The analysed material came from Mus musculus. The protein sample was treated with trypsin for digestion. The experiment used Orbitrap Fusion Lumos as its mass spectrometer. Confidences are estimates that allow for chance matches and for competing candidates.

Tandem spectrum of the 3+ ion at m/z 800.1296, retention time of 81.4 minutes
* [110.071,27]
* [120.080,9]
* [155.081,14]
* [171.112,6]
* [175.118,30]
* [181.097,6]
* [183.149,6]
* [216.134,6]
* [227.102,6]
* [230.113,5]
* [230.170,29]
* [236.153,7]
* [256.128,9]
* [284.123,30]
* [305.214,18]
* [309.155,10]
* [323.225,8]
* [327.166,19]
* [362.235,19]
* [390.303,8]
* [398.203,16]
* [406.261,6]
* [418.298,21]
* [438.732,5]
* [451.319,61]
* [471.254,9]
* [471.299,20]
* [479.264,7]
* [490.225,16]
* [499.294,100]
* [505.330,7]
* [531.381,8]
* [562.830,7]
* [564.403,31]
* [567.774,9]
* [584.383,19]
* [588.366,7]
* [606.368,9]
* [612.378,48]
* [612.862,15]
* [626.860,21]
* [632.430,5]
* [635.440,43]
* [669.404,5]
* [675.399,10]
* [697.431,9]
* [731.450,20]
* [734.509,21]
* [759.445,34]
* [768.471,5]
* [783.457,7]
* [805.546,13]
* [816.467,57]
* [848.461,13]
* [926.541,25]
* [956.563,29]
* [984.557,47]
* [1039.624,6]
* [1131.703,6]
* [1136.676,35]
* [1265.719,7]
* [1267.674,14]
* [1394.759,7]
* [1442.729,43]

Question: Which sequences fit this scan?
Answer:
1) (tmtpro)-GHLFGPAPGEPTQAVAIK(tmtpro) | high, 99%

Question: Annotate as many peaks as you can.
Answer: b2 at 499.294 | y1 at 451.319 | b5 at 816.467 | b3 at 612.378 | b7 at 984.557 | y3 at 635.440 | b4 at 759.445 | y2 at 564.403 | internal-PGE at 284.123 | a7 at 956.563 | immonium H at 110.071 | y4 at 734.509 | a4 at 731.450 | a2 at 471.299 | a3 at 584.383 | internal-PTQ at 327.166 | b1 at 362.235 | cleaved tag at 305.214 | internal-PTQA at 398.203 | b10 at 1267.674 | internal-GP at 155.081 | y5 at 805.546 | internal-PTQ-H2O at 309.155 | immonium F at 120.080 | internal-AV at 171.112 | y8 at 1131.703 | internal-EP at 227.102 | internal-TQ at 230.113
Likely co-fragmented peptide: (tmtpro)-ISM(ox)SHEEEPLGTAGPLALAR, 3+, precursor 800.42. Ions: y1 at 175.118 | b2 at 505.330 | y7 at 697.431 | y8 at 768.471 | y10 at 926.541 | y11 at 1039.624 | y12 at 1136.676 | y13 at 1265.719 | y14 at 1394.759